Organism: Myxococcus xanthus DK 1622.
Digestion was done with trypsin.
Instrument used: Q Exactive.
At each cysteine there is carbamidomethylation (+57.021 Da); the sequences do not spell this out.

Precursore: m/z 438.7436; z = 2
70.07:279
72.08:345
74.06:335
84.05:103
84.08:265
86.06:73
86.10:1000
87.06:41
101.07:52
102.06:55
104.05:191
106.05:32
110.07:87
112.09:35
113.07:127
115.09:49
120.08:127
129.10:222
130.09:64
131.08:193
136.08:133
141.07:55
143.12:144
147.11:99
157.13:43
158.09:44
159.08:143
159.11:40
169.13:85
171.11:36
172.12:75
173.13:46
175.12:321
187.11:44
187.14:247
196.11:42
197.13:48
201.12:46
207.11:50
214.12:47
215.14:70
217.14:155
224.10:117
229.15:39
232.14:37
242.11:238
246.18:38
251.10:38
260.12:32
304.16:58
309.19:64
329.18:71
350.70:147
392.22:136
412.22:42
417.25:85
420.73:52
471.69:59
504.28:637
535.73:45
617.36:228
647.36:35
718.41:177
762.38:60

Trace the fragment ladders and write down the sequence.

The precursor's neutral mass is 875.473 Da, given m/z 438.7436 and charge 2+.

y ions, from the C-terminus, starting at water plus a proton (19.018):
y1 175.12: +156.10 = R
y2 304.16: +129.04 = E
y3 417.25: +113.09 = L/I
y4 504.28: +87.03 = S
y5 617.36: +113.08 = L/I
y6 718.41: +101.05 = T
Intact peptide (MH+) less the final y ion: 158.07 = a gap consistent with A + S, or G + T

The b ladder begins at 1.007 (a proton) and is read from the N-terminus:
b2 159.08: +158.07 = a gap consistent with A + S, or G + T
b3 260.12: +101.04 = T

Sequence with mass gaps: [158.07]TLSLER. Leu and Ile weigh the same, so both are written L.

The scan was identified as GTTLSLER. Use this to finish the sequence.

GT accounts for the 158.07 gap (calc. 158.069).
Peptide mass: 875.471 Da (calculated).

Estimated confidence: 99%
Assigned peaks: 74.06 imm. T; 84.05 imm. E-H2O; 86.10 imm. L/I; 102.06 imm. E; 112.09 imm. R-NH3; 131.08 a2; 141.07 b2-H2O; 158.09 y1-NH3; 159.08 b2; 173.13 int(LS-CO); 175.12 y1; 187.14 int(TL-CO); 197.13 int(TL-H2O); 201.12 int(LS); 215.14 int(TL); 242.11 b3-H2O; 260.12 b3; 304.16 y2; 350.70 y6-H2O²⁺; 417.25 y3; 504.28 y4; 617.36 y5; 718.41 y6